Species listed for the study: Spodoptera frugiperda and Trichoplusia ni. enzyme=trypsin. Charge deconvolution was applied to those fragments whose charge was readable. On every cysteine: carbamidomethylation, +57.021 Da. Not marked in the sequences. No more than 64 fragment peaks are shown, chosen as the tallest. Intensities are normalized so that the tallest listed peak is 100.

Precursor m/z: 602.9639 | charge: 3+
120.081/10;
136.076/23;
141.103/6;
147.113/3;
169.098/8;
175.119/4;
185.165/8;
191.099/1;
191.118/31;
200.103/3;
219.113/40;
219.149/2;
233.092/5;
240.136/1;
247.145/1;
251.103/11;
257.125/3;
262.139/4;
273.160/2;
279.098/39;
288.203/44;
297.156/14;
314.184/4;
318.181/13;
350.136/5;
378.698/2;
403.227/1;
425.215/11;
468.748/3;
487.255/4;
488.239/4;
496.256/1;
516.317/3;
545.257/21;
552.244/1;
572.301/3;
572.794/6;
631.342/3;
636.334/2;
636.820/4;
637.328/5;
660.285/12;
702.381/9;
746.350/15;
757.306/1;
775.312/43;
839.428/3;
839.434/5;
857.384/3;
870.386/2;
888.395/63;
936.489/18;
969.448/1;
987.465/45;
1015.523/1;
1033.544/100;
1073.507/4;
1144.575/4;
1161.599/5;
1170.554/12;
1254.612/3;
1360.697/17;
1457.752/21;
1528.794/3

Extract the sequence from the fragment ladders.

With a charge of 3+, the precursor at m/z 602.9639 amounts to 1805.870 Da as a neutral molecule.

Reading the y ions from the C-terminus, with water plus a proton (19.018) as the start:
y1 175.119: +156.101 = R
y2 288.203: +113.084 = L/I
y3 403.227: +115.024 = D
y4 516.317: +113.090 = L/I
y5 631.342: +115.025 = D
y6 702.381: +71.039 = A
y7 839.434: +137.053 = H
y8 936.489: +97.055 = P
y9 1033.544: +97.055 = P
y10 1161.599: +128.055 = Q
y12 1360.697: +199.098 = perhaps A + Q (order unknown)
y13 1457.752: +97.055 = P
y14 1528.794: +71.042 = A
Delta mass, final y ion to intact peptide (MH+): 278.08 = perhaps D + Y, or M + M(+15.99) (order unknown)

The b ladder begins at 1.007 (a proton) and is read from the N-terminus:
b2 279.098: +278.091 = perhaps D + Y, or F + M, or M + M(+15.99) (order unknown)
b3 350.136: +71.038 = A

Putting the steps together: [gap 278.091]AP[gap 199.098]QPPHADLDLR. This is not a full sequence. L = Leu or Ile.

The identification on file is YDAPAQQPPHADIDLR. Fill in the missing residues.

The gap of 278.091 is YD, calculated 278.090.
The gap of 199.098 is AQ, calculated 199.096.
Calculated mass 1805.870 Da; observed 1805.870 Da.

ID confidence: 99%
What each peak is: 1033.544 (y9); 288.203 (y2); 279.098 (b2); 136.076 (imm(Y)); 1457.752 (y13); 936.489 (y8); 1360.697 (y12); 297.156 (int. PAQ); 251.103 (a2); 425.215 (int. PAQQ); 702.381 (y6); 169.098 (int. AP); 141.103 (int. AP-CO); 572.794 (y10-NH3 2+); 637.328 (y11-NH3 2+ isotope); 350.136 (b3); 1161.599 (y10); 839.434 (y7); 1144.575 (y10-NH3); 636.820 (y11-NH3 2+); 175.119 (y1); 1528.794 (y14); 572.301 (y10-H2O 2+); 468.748 (y8 2+); 257.125 (int. QQ); 516.317 (y4); 631.342 (y5); 200.103 (int. AQ); 636.334 (y11-H2O 2+); 1015.523 (y9-H2O); 403.227 (y3); 240.136 (int. APA); 757.306 (b7-NH3)